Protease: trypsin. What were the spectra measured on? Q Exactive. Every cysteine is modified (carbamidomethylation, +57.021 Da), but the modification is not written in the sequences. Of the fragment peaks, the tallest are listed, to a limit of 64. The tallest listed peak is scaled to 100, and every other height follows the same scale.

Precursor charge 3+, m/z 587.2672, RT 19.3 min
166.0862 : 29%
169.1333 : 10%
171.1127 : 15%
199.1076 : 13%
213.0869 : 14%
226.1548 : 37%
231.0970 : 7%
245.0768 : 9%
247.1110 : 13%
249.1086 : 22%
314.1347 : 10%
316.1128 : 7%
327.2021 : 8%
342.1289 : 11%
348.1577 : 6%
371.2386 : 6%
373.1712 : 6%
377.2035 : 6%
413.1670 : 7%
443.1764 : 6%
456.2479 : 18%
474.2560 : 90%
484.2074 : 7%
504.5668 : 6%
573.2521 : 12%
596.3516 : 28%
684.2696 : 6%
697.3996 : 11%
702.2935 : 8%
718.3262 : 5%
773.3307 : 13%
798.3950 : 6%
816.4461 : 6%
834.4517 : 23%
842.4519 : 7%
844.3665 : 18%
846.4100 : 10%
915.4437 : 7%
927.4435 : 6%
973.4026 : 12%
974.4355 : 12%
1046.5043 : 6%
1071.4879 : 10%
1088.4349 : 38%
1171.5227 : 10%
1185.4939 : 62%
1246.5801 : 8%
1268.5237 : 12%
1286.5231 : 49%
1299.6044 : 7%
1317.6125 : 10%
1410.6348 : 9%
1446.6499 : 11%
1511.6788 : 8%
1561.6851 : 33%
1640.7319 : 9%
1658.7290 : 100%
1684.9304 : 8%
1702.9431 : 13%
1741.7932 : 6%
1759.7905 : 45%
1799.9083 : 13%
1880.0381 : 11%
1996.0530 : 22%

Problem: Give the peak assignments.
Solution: 249.1086: y2, 377.2035: y3, 474.2560: y4, 718.3262: y6, 846.4100: y7, 1046.5043: y9, 1246.5801: y11, 1317.6125: y12, 1446.6499: y13, 1561.6851: y14, 1658.7290: y15, 199.1076: b2, 314.1347: b3, 443.1764: b4, 1171.5227: b11, 1286.5231: b12, 1511.6788: b14, 231.0970: y2-H2O, 456.2479: y4-H2O, 1299.6044: y12-H2O, 1640.7319: y15-H2O, 1268.5237: b12-H2O, 171.1127: a2, 1759.7905: precursor, 213.0869: internal-PD, 226.1548: internal-PK, 245.0768: internal-DE, 316.1128: internal-DEA, 327.2021: internal-PKT, 342.1289: internal-PDE, 373.1712: internal-KED, 413.1670: internal-PDEA, 484.2074: internal-PDEAA

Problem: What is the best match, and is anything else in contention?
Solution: TPDEAAEAEKEDPKTE [0.99]

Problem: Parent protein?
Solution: High mobility group nucleosomal binding domain 7 (hmgn7, A0A6P6K3U0, Carassius auratus), residues 80 to 95.